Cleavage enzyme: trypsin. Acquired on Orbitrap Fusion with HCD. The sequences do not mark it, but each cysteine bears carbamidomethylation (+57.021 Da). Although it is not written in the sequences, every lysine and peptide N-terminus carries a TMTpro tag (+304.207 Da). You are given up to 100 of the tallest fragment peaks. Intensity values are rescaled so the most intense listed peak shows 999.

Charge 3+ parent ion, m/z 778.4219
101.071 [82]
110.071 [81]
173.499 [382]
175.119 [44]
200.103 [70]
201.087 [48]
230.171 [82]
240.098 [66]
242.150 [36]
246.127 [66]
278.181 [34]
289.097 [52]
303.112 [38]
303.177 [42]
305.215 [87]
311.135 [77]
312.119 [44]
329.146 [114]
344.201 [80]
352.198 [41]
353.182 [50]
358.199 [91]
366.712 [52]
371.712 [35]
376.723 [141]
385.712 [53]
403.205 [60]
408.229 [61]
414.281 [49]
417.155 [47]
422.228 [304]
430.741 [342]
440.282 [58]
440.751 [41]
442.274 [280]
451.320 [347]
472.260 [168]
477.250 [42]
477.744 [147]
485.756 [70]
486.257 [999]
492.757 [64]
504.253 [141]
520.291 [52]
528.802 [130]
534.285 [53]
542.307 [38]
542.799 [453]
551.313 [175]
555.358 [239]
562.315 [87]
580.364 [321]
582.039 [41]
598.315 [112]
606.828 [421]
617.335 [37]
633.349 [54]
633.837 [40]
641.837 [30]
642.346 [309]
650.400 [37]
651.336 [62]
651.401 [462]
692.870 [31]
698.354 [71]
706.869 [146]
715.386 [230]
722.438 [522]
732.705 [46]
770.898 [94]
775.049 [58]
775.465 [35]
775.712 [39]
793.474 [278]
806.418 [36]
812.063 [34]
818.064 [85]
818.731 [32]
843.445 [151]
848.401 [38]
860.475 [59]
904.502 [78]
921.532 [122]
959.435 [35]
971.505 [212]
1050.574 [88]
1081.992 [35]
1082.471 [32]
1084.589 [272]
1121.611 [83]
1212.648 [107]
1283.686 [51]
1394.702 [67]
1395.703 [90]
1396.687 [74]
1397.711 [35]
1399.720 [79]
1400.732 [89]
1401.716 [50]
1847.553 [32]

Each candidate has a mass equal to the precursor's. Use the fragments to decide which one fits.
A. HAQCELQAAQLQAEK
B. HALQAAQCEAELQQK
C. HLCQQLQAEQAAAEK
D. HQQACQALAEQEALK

C, sequence HLCQQLQAEQAAAEK. The matched b and y ions number 4 for A, 2 for B, 26 for C and 2 for D.

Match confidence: firm
Fragment assignments:
451.320: y1
580.364: y2
651.401: y3
722.438: y4
793.474: y5
921.532: y6
1050.574: y7
1121.611: y8
442.274: b1
555.358: b2
278.181: b2^2
715.386: b3
358.199: b3^2
843.445: b4
422.228: b4^2
971.505: b5
486.257: b5^2
1084.589: b6
542.799: b6^2
1212.648: b7
606.828: b7^2
1283.686: b8
642.346: b8^2
706.869: b9^2
770.898: b10^2
806.418: b11^2
775.465: y5-H2O
904.502: y6-NH3
477.250: b5-H2O^2
477.744: b5-NH3^2
534.285: b6-NH3^2
598.315: b7-NH3^2
633.837: b8-NH3^2
1395.703: b9-NH3
698.354: b9-NH3^2
414.281: a1
200.103: int QA
201.087: int AE
242.150: int QL
289.097: int CQ
311.135: int QAE-H2O
329.146: int QAE
417.155: int CQQ
101.071: Q immonium
110.071: H immonium
305.215: intact tag